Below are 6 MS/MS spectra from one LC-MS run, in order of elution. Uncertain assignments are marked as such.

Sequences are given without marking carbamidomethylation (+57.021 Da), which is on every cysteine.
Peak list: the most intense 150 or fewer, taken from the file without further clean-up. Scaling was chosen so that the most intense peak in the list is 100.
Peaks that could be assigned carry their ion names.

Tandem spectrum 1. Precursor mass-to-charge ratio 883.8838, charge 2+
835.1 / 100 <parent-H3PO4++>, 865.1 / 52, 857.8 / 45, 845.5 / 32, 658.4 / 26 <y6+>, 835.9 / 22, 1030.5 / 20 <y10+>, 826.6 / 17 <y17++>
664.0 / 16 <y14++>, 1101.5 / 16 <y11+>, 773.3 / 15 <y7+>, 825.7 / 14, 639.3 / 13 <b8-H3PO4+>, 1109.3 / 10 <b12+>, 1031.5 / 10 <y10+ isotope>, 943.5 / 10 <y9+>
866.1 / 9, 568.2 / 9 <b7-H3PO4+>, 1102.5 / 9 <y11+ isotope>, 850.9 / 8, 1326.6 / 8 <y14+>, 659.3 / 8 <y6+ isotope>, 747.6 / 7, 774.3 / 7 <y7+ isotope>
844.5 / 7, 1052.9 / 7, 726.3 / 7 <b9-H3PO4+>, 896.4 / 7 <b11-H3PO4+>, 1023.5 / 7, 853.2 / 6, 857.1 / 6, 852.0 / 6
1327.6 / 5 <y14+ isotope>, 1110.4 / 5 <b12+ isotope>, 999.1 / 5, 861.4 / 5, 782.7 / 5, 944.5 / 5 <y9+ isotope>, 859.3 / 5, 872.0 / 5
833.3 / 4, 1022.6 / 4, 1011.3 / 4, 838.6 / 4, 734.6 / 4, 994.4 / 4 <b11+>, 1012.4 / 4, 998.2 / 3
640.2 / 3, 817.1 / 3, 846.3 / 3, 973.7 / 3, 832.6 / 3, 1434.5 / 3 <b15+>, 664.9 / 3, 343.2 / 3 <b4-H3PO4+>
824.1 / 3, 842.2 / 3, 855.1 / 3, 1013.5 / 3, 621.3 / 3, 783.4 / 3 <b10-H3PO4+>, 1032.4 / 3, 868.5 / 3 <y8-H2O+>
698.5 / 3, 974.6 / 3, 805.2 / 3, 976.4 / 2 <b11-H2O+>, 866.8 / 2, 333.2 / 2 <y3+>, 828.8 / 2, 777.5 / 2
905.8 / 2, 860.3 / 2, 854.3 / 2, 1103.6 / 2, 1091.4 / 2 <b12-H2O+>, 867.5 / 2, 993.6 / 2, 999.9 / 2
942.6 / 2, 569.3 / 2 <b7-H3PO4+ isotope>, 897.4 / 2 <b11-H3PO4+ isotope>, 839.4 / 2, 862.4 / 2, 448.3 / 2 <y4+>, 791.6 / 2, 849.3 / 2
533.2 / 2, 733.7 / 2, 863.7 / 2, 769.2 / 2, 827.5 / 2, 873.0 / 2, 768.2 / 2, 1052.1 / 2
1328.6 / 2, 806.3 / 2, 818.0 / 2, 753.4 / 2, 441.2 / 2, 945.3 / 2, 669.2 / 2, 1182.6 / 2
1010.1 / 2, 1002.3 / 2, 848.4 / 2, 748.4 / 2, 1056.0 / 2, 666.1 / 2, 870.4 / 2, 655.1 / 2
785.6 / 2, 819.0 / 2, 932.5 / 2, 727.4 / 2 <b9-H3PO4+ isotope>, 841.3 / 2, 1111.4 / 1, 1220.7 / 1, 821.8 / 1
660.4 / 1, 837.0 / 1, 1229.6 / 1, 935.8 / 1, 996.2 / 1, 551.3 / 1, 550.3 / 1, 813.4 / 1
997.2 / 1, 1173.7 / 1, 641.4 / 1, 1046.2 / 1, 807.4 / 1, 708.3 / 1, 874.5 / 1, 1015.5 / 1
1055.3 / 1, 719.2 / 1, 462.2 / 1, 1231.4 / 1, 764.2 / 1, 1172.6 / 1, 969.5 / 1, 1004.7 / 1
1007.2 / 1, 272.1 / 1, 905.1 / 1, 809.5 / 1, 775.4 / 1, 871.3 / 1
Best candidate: DSAS(ph)PGAASGLDPLDSAR (prob. 0.99)
Bonds covered: 9 of 17
Precursor neutral mass: 1765.753 Da

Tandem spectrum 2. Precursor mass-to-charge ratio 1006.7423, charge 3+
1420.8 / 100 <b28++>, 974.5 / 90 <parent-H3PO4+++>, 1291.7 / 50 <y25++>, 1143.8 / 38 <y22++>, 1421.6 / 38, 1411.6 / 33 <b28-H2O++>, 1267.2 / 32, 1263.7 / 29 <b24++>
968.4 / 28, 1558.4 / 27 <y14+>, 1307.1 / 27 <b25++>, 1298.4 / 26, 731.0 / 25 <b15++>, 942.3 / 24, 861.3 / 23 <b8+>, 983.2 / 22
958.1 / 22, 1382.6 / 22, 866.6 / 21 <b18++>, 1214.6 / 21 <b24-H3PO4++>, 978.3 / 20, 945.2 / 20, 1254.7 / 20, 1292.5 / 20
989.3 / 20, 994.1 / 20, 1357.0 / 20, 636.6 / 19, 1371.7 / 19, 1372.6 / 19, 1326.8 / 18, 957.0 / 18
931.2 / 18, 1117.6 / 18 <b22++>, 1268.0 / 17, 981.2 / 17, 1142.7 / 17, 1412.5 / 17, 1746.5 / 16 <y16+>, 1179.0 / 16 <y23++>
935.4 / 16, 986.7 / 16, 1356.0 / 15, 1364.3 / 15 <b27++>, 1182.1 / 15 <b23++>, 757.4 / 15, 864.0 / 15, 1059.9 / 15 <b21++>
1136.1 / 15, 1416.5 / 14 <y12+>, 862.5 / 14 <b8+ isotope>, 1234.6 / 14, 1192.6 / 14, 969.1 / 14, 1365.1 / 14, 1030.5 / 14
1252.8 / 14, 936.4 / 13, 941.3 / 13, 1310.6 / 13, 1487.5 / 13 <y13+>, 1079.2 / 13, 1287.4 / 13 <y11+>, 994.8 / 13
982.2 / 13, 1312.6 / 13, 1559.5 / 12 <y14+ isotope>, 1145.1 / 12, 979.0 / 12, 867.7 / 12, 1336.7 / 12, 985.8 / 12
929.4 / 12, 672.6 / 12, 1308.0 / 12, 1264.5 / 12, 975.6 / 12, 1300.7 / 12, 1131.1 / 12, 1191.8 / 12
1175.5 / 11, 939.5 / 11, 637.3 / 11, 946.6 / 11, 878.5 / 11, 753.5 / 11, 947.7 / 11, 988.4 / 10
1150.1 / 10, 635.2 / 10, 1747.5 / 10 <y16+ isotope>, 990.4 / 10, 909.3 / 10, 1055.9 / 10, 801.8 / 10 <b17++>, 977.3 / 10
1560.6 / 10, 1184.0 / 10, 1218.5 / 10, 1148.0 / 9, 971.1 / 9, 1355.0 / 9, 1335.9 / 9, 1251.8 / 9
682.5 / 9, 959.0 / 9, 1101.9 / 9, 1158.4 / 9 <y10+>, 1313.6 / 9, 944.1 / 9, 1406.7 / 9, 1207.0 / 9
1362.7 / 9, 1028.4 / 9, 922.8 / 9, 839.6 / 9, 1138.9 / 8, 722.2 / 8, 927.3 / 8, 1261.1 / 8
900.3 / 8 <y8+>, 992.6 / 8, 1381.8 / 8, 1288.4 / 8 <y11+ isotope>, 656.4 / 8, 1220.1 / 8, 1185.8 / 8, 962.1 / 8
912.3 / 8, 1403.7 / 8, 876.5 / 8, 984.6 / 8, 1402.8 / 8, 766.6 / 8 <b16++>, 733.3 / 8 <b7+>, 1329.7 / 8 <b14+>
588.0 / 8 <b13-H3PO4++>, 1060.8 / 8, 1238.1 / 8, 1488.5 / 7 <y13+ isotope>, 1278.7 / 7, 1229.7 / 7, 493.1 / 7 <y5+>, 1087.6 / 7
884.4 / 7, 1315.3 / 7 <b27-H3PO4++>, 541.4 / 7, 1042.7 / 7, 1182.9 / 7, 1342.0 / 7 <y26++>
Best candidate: S(ph)PATPQAKPDGAAGMAAEEEEDEYSGGLC (prob. 0.75); alternatively SPAT(ph)PQAKPDGAAGMAAEEEEDEYSGGLC (prob. 0.25)
The peaks do not settle the modification site.
Precursor neutral mass: 3017.205 Da

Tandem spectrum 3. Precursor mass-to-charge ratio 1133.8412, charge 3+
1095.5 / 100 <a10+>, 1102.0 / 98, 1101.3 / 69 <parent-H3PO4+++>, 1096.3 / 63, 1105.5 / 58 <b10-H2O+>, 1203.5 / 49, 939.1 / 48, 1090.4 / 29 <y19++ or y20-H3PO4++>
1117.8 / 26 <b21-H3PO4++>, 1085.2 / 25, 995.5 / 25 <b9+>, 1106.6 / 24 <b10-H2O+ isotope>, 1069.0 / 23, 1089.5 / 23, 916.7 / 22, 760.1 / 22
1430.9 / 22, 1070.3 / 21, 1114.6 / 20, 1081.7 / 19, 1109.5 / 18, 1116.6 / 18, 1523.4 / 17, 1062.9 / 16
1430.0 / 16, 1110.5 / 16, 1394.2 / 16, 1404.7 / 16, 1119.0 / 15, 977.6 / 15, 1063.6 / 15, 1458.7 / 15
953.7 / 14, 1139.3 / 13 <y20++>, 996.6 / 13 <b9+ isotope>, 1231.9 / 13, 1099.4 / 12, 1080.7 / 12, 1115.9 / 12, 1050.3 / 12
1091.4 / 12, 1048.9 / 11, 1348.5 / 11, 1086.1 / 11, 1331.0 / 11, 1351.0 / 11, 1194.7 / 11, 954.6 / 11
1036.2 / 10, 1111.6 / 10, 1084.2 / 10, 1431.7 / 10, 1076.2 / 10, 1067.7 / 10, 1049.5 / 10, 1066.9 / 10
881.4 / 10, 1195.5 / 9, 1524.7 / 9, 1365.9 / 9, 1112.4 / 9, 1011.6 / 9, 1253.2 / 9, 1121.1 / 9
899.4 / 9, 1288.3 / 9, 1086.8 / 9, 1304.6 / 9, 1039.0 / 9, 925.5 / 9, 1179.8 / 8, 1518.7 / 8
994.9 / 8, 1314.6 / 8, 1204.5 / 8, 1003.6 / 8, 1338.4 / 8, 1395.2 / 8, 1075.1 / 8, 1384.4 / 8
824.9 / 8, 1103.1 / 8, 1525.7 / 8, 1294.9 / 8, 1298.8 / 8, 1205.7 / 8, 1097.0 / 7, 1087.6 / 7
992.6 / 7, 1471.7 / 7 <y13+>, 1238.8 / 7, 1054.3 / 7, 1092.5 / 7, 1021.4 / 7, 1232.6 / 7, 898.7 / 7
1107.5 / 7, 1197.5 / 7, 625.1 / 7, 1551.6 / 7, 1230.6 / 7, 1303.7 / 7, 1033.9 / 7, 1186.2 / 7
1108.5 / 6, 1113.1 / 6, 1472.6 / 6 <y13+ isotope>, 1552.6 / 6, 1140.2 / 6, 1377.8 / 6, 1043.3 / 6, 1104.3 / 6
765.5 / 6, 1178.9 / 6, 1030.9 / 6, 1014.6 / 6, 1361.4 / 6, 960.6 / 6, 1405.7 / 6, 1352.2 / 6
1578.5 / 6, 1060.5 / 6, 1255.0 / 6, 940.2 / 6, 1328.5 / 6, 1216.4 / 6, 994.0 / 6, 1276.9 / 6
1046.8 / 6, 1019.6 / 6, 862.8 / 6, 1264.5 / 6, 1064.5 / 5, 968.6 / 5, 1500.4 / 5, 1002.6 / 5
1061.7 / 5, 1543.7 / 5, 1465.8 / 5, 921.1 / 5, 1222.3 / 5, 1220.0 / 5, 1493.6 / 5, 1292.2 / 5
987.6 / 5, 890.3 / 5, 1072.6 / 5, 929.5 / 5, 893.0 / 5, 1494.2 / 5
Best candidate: ELLEEGPQVQPSS(ph)EPEVSSTQEDLFDQSSK (prob. 0.30); alternatively ELLEEGPQVQPSSEPEVS(ph)STQEDLFDQSSK (prob. 0.20); alternatively ELLEEGPQVQPS(ph)SEPEVSSTQEDLFDQSSK (prob. 0.20); alternatively ELLEEGPQVQPSSEPEVSS(ph)TQEDLFDQSSK (prob. 0.05)
The peaks do not settle the modification site.
Precursor neutral mass: 3398.502 Da

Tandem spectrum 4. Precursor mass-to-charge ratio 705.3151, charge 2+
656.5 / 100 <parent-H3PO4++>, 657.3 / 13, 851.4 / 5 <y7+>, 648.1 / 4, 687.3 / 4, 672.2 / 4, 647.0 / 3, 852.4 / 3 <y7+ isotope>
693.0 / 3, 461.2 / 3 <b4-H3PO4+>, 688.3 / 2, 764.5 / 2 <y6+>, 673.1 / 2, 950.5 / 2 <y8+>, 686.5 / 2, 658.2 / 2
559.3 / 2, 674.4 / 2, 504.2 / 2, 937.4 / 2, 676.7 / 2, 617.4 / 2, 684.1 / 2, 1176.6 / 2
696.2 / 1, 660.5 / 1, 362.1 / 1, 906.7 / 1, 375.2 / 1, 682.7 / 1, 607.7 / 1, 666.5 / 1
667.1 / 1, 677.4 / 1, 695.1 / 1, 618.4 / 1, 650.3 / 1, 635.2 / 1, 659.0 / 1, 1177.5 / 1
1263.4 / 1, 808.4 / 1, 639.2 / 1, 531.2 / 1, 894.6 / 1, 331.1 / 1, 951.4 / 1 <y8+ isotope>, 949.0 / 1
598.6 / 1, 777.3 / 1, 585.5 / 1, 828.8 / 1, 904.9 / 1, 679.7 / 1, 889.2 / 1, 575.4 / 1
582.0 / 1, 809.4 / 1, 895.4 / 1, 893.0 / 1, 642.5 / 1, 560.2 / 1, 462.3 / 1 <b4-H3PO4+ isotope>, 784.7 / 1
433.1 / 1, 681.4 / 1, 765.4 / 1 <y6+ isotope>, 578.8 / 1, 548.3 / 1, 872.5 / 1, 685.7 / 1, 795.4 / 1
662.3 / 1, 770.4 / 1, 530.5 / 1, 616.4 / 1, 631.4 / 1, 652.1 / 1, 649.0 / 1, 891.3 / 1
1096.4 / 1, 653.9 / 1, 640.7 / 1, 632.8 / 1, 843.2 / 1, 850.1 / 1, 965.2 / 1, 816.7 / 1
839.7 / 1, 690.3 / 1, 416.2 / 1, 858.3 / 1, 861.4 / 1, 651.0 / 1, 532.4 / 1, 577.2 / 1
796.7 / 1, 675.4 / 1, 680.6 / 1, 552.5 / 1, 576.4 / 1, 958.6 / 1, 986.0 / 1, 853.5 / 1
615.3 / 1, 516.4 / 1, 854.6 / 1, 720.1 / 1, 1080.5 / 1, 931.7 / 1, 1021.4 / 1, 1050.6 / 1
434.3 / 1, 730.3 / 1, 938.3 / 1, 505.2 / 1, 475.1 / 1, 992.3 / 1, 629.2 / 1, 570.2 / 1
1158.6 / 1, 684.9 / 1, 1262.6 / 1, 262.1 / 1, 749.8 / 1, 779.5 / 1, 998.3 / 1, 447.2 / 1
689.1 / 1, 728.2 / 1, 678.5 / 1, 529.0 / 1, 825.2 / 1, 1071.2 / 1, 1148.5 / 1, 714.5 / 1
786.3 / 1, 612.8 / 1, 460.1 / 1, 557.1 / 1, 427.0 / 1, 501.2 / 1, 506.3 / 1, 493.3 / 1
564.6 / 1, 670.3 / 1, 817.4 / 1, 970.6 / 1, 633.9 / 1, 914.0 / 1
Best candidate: YS(ph)EVSFLELDK (prob. 0.99)
Bonds covered: 3 of 10
Precursor neutral mass: 1408.616 Da

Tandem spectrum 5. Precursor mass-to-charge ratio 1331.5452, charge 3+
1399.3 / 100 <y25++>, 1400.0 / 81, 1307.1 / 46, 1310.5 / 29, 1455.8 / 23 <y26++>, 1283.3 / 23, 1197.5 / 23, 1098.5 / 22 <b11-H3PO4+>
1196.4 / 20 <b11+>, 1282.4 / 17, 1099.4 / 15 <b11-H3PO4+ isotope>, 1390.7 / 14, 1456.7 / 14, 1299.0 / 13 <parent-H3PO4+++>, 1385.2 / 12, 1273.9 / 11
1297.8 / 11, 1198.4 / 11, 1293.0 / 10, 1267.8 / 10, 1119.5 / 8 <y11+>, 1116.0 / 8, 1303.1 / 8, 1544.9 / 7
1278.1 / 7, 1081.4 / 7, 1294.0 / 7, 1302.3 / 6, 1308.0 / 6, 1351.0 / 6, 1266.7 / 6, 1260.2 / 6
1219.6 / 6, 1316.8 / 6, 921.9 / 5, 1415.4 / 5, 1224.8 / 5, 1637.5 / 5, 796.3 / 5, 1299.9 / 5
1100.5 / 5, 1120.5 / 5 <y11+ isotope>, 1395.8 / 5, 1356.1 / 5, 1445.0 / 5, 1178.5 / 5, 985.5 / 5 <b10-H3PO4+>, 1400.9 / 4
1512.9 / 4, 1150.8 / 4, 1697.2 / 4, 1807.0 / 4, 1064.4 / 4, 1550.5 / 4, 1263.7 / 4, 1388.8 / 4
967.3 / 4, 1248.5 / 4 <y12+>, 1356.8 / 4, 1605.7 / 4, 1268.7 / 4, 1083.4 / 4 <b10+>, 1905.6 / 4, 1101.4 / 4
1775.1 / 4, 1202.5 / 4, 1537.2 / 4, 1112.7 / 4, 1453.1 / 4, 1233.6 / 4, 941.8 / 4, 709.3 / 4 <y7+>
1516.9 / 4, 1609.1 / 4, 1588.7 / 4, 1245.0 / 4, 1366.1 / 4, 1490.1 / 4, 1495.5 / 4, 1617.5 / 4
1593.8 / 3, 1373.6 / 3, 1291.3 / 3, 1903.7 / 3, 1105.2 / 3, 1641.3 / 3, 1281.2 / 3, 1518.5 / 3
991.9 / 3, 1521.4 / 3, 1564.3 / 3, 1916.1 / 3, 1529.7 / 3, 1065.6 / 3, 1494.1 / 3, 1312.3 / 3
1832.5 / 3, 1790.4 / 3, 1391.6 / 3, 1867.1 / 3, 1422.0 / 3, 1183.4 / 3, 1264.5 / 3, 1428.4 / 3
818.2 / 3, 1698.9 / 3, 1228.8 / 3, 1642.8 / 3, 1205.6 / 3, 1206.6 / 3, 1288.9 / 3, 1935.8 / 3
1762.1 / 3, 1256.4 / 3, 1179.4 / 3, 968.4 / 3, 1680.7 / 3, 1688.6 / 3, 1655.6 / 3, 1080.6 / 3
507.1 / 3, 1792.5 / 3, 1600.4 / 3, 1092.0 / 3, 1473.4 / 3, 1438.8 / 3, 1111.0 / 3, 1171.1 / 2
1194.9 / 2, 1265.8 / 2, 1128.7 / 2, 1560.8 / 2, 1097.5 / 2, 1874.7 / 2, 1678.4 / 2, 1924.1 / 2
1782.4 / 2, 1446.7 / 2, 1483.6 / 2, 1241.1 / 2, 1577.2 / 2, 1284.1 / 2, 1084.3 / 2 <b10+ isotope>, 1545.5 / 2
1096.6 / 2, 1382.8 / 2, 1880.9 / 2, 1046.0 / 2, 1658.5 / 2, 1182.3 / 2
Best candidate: LPQSGS(ph)QSSMIPS(ph)PPEDDEEEDNDEPLLSGFGDVSK (prob. 0.15); alternatively LPQS(ph)GSQSSMIPS(ph)PPEDDEEEDNDEPLLSGFGDVSK (prob. 0.15); alternatively LPQSGS(ph)QSSMIPSPPEDDEEEDNDEPLLS(ph)GFGDVSK (prob. 0.15); alternatively LPQS(ph)GSQSSMIPSPPEDDEEEDNDEPLLS(ph)GFGDVSK (prob. 0.10)
The peaks do not settle the modification site.
Precursor neutral mass: 3991.614 Da

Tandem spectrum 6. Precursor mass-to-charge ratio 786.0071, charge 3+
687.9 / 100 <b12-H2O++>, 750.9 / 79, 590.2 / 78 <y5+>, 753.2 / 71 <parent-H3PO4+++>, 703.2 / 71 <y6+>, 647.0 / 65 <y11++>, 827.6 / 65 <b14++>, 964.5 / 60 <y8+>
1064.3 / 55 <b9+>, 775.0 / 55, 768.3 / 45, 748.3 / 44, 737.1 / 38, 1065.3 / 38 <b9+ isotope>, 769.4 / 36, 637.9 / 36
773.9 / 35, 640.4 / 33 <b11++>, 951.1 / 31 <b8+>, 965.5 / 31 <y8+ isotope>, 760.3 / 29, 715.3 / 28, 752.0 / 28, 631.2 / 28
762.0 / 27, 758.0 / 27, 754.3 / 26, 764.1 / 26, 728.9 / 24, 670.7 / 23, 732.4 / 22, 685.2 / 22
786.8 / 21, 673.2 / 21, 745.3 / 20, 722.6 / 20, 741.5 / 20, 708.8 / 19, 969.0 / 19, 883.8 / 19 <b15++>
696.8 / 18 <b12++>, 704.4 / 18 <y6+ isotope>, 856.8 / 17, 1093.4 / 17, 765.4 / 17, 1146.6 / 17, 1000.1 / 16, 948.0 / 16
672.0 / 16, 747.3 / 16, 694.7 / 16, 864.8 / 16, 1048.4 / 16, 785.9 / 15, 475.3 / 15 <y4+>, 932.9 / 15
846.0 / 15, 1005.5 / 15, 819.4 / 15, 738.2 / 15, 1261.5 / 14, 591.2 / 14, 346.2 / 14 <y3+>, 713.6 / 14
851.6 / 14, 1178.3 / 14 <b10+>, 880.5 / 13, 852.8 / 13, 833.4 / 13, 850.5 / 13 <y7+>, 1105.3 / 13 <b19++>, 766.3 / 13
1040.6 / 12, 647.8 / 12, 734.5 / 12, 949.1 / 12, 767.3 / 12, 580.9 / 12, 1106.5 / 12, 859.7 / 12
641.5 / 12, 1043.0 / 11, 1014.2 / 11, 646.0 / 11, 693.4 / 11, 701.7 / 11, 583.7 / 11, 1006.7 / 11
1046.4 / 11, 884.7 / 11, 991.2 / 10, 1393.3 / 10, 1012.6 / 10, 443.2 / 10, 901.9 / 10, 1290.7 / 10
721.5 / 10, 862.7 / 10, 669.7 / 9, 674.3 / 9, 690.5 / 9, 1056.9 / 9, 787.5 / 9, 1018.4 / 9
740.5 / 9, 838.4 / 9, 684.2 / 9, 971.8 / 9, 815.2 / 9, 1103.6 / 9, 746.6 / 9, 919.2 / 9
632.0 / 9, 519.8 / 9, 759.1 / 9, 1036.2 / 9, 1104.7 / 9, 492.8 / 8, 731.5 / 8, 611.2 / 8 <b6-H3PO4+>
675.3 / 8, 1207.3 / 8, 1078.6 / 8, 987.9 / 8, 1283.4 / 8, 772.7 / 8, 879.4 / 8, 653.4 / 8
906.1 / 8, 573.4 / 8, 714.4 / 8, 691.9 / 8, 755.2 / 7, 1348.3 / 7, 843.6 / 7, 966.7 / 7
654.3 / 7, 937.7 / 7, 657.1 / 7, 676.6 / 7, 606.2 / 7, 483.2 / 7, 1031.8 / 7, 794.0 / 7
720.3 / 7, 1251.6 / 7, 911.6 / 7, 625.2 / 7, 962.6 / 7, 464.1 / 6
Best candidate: SASS(ph)S(ph)EELINTLNFLDEAQK (prob. 0.30); alternatively SAS(ph)SS(ph)EELINTLNFLDEAQK (prob. 0.25); alternatively SAS(ph)S(ph)SEELINTLNFLDEAQK (prob. 0.15); alternatively S(ph)ASSS(ph)EELINTLNFLDEAQK (prob. 0.10)
The peaks do not settle the modification site.
Precursor neutral mass: 2354.999 Da

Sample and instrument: Sample origin: Mus musculus. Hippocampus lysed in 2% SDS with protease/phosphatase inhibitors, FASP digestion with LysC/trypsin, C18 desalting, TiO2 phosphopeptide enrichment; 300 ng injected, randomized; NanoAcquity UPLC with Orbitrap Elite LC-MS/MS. Sample details: material: hippocampus; time: 9 months of age; extract: TiO2-enriched phosphopeptides. The proteins had been digested by trypsin. Spectra were acquired by CID fragmentation; the instrument was LTQ Orbitrap Elite. Fragment masses are of low resolution, good to about 0.5 m/z.